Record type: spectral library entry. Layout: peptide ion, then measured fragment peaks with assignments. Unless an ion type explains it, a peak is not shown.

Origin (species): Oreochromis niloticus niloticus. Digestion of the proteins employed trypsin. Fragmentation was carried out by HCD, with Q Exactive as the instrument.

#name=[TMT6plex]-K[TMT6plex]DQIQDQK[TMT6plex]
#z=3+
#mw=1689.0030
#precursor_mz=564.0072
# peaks
101.071[5] immonium Q
230.170[100] tag ion
351.731[63] b2^2
376.275[31] y1
415.759[20] b3^2
472.302[4] b4^2
487.308[8] y2-17
504.334[21] y2
536.334[7] b5^2
558.001[5] precursor-18^3
558.334[7] precursor-17^3
593.846[17] b6^2
619.361[10] y3
702.451[4] b2
747.419[10] y4
860.498[4] y5
988.554[4] y6
Probability correct: 0.99

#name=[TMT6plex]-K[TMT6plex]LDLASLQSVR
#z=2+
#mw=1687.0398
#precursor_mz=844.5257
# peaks
101.071[10] immonium Q
112.087[5] immonium R-17
158.093[10] y1-17
175.119[57] y1
230.170[100] tag ion
257.161[5] y2-17
274.187[6] y2
361.219[5] y3
500.333[5] b5^2
534.846[5] b6-18^2
543.849[16] b6^2
559.433[7] a1
587.428[22] b1
591.387[5] b7-18^2
600.392[6] b7^2
664.421[18] b8^2
689.393[5] y6
698.932[11] b9-18^2
707.937[13] b9^2
760.433[6] y7
815.539[43] b3
835.523[12] precursor-18^2
836.017[19] precursor-17^2
836.517[22] precursor-17^2 M+1
873.515[53] y8
988.542[8] y9
999.661[6] b5
1086.690[7] b6
1101.623[12] y10
1327.826[5] b8
Probability correct: 0.99

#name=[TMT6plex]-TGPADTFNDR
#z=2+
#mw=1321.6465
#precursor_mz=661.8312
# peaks
112.087[10] immonium R-17
120.081[24] immonium F
158.093[9] y1-17
175.119[64] y1
230.171[100] tag ion
273.119[6] y2-17
290.146[7] y2
303.224[14] a1
331.219[26] b1
387.163[7] y3-17
388.241[12] b2
528.337[5] a4
538.325[7] b4-18
556.331[6] b4
652.307[40] y5
652.829[8] precursor-18^2
671.358[35] b5
754.395[5] b6-18
772.406[11] b6
935.421[5] y8
992.445[11] y9
1148.542[8] b9
Probability correct: 0.99

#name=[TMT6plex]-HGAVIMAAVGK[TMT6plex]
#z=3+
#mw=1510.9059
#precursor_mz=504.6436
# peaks
104.053[32] immonium M
212.628[4] b2^2
230.170[24] tag ion
248.146[3] b3^2
297.681[31] b4^2
354.223[33] b5^2
367.229[5] b1
376.276[23] y1
419.743[19] b6^2
424.249[5] b2
433.297[100] y2
455.260[4] b7^2
495.288[35] b3
532.365[37] y3
594.356[80] b4
603.401[24] y4
674.438[15] y5
707.440[41] b5
838.480[4] b6
Probability correct: 0.99

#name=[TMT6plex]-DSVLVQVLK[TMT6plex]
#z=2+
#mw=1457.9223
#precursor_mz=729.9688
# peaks
101.072[9] immonium Q
228.135[5] internal-VQ
230.171[100] tag ion
345.198[31] b1
376.277[85] y1
404.235[9] a2
432.231[26] b2
440.289[4] internal-VLVQ
489.361[38] y2
503.304[18] a3
531.299[44] b3
588.430[23] y3
616.390[6] a4
644.384[50] b4
716.490[28] y4
720.966[7] precursor-18^2
743.451[34] b5
815.558[22] y5
871.511[29] b6
928.641[15] y6
970.582[17] b7
1083.672[8] b8
1114.743[8] y8
Probability correct: 0.99

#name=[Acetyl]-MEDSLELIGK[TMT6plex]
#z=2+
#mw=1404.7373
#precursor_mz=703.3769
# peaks
102.056[12] immonium E
104.053[8] immonium M
146.064[9] a1
173.129[2] internal-SL-28
174.059[22] b1
201.124[5] internal-SL
215.140[2] internal-LE-28
227.067[11] internal-ED-18
230.171[37] tag ion
243.135[7] internal-LE
245.077[23] internal-ED
303.102[14] b2
314.099[34] internal-EDS-18
330.166[6] internal-SLE
332.109[7] internal-EDS
376.277[34] y1
418.129[13] b3
433.298[100] y2
477.166[4] a4
487.151[29] b4-18
505.161[22] b4
546.383[41] y3
600.235[18] b5-18
618.246[6] b5
659.466[22] y4
747.293[4] b6
788.509[14] y5
Probability correct: 0.99